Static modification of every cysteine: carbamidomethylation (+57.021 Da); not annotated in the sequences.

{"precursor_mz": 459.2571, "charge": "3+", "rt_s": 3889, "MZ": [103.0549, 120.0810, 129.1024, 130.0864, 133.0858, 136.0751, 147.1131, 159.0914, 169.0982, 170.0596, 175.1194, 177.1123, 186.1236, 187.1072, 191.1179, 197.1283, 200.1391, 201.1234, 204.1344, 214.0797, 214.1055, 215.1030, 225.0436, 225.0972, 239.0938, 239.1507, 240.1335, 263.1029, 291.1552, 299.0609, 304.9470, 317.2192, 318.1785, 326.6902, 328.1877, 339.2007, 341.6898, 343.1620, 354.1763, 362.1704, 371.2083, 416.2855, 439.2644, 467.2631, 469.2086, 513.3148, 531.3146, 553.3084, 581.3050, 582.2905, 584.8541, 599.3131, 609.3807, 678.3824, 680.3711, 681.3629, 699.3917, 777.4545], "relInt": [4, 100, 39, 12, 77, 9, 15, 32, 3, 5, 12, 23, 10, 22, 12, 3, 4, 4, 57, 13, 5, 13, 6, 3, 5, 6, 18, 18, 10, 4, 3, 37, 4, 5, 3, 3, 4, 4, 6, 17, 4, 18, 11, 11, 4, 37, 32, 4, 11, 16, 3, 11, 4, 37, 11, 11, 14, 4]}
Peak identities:
y1 +K: 147.1131
y2 +G: 204.1344
y3 +L: 317.2192
y4 +V: 416.2855
y5 +D: 531.3146
y6 +F: 678.3824
y7 +V: 777.4545
b3 +QKN: 371.2083
b5 +ID: 599.3131
y1-H2O: 129.1024
y1-NH3: 130.0864
y2-H2O: 186.1236
y2-NH3: 187.1072
b2-H2O: 239.1507
b2-NH3: 240.1335
b2-H2O 2+: 120.0810
b3-NH3: 354.1763
b4-NH3: 467.2631
b5-H2O: 581.3050
b5-NH3: 582.2905
b5-H2O 2+: 291.1552
b6-H2O: 680.3711
b6-NH3: 681.3629
int. DV: 215.1030
int. FD: 263.1029
int. IDV: 328.1877
int. NID: 343.1620
int. DVF: 362.1704
Peptide: QKNIDVFDVLGK [0.99]
Mods: none
Backbone bonds with an ion: 8 of 11
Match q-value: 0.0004
Protein: DNA replication licensing factor MCM3 (DPMN_068947, A0A9D3Z3D3)
Neutral mass: 1374.749 Da

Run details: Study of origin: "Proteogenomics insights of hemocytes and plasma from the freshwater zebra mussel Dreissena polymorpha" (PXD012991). The sample was obtained from Dreissena polymorpha. Digestion protease: trypsin. Instrument = Q Exactive.